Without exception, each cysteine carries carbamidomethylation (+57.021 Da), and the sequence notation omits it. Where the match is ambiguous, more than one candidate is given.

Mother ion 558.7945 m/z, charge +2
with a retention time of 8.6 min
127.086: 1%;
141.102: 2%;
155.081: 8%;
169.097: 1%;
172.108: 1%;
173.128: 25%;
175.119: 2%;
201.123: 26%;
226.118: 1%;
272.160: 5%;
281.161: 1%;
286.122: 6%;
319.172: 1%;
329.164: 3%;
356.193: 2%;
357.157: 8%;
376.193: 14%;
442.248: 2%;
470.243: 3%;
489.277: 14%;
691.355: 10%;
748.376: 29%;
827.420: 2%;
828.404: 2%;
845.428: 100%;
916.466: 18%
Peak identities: y1 +R at 175.119 | y3 +SG at 319.172 | y4 +G at 376.193 | y5 +L at 489.277 | y7 +MA at 691.355 | y8 +G at 748.376 | y9 +P at 845.428 | y10 +A at 916.466 | b2 +SL at 201.123 | b3 +A at 272.160 | y9-H2O at 827.420 | y9-NH3 at 828.404 | a2 at 173.128 | int. PG-CO at 127.086 | int. AP-CO at 141.102 | int. PG at 155.081 | int. AP at 169.097 | int. APG at 226.118 | int. PGM at 286.122 | int. APGM at 357.157 | int. PGMAL at 470.243
Best candidate: SLAPGMALGSGR (confident)
Mods: none | Chemical formula: C46H81N15O15S | Precursor mass error: -1.1 ppm | Share of listed intensity explained: 97% | Bonds covered: 8 of 11 | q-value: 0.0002 | Measured neutral mass: 1115.574 Da | Residues the ladder does not order: S1-L2, M6-A7, S10-G11

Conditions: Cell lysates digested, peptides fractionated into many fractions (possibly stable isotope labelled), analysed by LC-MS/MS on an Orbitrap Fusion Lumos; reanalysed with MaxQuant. Sample details: material: cells. Digestion was done with trypsin. Note that the instrument was Orbitrap Fusion Lumos.